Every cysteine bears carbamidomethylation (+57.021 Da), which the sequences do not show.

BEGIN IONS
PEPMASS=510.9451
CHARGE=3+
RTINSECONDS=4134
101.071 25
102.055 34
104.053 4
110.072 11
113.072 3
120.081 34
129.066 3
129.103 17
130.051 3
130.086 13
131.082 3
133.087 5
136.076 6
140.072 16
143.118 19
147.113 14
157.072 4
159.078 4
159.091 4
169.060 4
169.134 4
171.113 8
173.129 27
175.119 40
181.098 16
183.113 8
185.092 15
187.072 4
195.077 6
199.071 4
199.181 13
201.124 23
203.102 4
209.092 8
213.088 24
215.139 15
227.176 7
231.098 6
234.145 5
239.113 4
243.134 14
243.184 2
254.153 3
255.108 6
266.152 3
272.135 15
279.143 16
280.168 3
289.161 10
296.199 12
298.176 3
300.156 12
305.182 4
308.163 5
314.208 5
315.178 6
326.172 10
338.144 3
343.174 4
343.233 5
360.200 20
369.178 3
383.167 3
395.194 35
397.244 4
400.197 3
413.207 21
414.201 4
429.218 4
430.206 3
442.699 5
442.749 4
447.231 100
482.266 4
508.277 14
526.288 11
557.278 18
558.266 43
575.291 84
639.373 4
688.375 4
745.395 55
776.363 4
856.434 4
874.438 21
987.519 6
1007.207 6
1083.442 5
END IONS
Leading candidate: ETISLLEGLQSANR (99%)
Formula: C64H111N19O24; Calculated mass: 1529.8049 Da; Matched intensity: 70%; Bond coverage: 10 of 13; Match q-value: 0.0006; Order not shown by the fragments: E1-T2, I3-L5
Peak labels: y1 175.119; y2 289.161; y3 360.200; y4 447.231; y5 575.291; y6 688.375; y7 745.395; y8 874.438; y9 987.519; b2 231.098; y2-NH3 272.135; y3-NH3 343.174; y4-H2O 429.218; y4-NH3 430.206; y5-H2O 557.278; y5-NH3 558.266; y5-H2O++ 279.143; y8-H2O 856.434; b2-H2O 213.088; b3-H2O 326.172; b4-H2O 413.207; b5-H2O 526.288; b6-H2O 639.373; a1 102.055; a2 203.102; internal SA-CO 131.082; internal GL-CO 143.118; internal SA 159.078; internal EG-H2O 169.060; internal GL 171.113; internal IS-CO 173.129; internal IS-H2O 183.113; internal EG 187.072; internal LL-CO 199.181; internal IS 201.124; internal TI 215.139; internal LL 227.176; internal LE 243.134; internal ISL-H2O 296.199; internal LEG 300.156; internal ISL 314.208; immonium Q 101.071

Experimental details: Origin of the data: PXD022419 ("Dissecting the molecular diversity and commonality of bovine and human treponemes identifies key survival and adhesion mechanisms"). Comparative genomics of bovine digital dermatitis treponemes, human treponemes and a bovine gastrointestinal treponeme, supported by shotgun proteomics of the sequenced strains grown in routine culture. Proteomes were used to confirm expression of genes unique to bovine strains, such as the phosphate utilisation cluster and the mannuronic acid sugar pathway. Sample details: organism: Treponema sp. T19; material: cell pellet. For digestion, trypsin was used. Which instrument? Q Exactive.